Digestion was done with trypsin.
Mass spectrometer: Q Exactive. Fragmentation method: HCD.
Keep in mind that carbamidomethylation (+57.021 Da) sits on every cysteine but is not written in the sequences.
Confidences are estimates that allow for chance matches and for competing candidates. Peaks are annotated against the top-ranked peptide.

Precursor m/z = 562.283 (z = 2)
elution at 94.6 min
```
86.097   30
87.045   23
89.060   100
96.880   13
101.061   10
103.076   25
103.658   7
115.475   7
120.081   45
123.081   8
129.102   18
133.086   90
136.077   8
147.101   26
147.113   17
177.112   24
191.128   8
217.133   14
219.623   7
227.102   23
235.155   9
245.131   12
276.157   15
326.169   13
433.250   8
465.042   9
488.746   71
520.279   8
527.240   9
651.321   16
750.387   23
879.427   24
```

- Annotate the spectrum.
  147.113 → y1 +K
276.157 → y2 +E
520.279 → y4 +ML
651.321 → y5 +M
326.169 → y5(2+)
750.387 → y6 +V
879.427 → y7 +E
488.746 → y8(2+) +P
245.131 → b2 +FP
129.102 → y1-H2O
217.133 → a2
227.102 → internal PE
86.097 → imm L/I
120.081 → imm F

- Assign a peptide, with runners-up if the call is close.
  FPEVMMLEK (prob. 0.99)

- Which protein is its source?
  Low-affinity Fe(2+) transport protein (FET4, P40988), residues 544 to 552.